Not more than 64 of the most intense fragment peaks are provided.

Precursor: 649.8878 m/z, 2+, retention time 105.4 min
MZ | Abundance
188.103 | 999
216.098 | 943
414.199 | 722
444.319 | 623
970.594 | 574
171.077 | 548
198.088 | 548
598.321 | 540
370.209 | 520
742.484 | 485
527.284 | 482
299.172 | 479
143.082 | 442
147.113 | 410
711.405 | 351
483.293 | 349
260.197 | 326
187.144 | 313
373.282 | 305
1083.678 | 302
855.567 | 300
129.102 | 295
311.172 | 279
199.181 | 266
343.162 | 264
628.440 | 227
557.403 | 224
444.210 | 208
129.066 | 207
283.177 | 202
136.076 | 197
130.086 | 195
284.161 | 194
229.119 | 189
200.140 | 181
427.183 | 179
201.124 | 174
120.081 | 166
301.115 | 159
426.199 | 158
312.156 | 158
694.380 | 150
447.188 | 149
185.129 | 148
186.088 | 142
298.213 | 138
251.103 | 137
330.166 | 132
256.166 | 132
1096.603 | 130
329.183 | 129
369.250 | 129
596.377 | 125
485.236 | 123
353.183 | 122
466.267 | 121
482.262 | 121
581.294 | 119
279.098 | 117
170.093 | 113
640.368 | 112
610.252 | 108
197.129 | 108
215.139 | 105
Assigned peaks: 129.102 -> y1-H2O, 130.086 -> y1-NH3, 147.113 -> y1, 185.129 -> internal AI, 186.088 -> internal NA, 187.144 -> internal TL-CO, 188.103 -> a2, 197.129 -> internal TL-H2O, 198.088 -> b2-H2O, 201.124 -> internal LD-CO, 215.139 -> internal TL, 216.098 -> b2, 229.119 -> internal LD, 256.166 -> internal AIA, 260.197 -> y2, 298.213 -> internal IAL, 299.172 -> internal INA, 311.172 -> b3-H2O, 312.156 -> b3-NH3, 329.183 -> b3, 330.166 -> internal TLD, 343.162 -> internal DIN, 369.250 -> internal AIAL, 370.209 -> internal NAIA, 373.282 -> y3, 414.199 -> internal DINA, 426.199 -> b4-H2O, 427.183 -> b4-NH3, 444.210 -> b4, 444.319 -> y4, 557.403 -> y5, 628.440 -> y6, 742.484 -> y7, 855.567 -> y8, 970.594 -> y9, 1083.678 -> y10
Peptide call: NTLDINAIALIK (99%)
Modified residues: none | Precursor mass error: +0.4 ppm | Matched intensity: 66% | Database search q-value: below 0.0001 | Order not fixed by the main ion series: N1-T2

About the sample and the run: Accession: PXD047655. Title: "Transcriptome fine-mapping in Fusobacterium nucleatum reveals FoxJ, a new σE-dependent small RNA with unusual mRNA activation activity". Organism: Fusobacterium nucleatum subsp. nucleatum ATCC 23726. Sample details: strain: ATCC 23726; material: cells; genome: NZ_CP028109.1. Proteolytic enzyme: trypsin. Fragmentation by HCD; spectra measured on Orbitrap Fusion.